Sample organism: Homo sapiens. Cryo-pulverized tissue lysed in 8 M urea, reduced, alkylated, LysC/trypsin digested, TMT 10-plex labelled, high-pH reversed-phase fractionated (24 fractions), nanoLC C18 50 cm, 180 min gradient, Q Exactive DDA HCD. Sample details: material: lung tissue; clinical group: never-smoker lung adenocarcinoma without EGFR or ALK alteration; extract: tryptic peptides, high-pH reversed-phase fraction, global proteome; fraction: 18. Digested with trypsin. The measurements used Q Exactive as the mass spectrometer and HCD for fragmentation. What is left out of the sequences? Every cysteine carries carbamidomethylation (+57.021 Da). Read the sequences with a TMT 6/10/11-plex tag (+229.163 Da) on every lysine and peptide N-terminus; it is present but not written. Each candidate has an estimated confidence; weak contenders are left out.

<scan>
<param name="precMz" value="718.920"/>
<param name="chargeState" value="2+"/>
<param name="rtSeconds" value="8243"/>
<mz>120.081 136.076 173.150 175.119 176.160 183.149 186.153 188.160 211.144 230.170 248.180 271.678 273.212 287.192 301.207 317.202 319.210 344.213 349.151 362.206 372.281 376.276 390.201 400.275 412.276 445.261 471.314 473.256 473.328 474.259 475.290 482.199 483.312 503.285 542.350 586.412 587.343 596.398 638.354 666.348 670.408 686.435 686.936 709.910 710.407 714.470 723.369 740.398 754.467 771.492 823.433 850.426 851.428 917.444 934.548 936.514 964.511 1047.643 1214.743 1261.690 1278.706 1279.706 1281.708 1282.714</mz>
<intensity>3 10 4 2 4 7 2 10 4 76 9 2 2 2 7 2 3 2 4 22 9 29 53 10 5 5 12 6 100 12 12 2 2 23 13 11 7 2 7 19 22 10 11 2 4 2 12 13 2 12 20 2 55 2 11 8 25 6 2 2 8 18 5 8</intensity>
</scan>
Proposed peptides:
* CLYGQLPK, probability 0.99
Modified residues: only the fixed ones | Intensity explained: 69% | Backbone bonds with an ion: 7 of 7 | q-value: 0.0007 | From protein: Glutathione S-transferase P (GSTP1, P09211) | Protein positions: 48-55 | Neutral mass: 1435.825 Da | Order not shown by the fragments: none
Peaks accounted for: 136.076 imm. Y, 183.149 internal LP-28, 211.144 internal LP, 230.170 whole tag, 349.151 internal YGQ, 362.206 a1, 376.276 y1, 390.201 b1, 473.328 y2, 475.290 a2, 503.285 b2, 586.412 y3, 638.354 a3, 666.348 b3, 709.910 precursor-18^2+, 710.407 precursor-17^2+, 714.470 y4, 723.369 b4, 754.467 y5-17, 771.492 y5, 823.433 a5, 851.428 b5, 934.548 y6, 936.514 a6, 964.511 b6, 1047.643 y7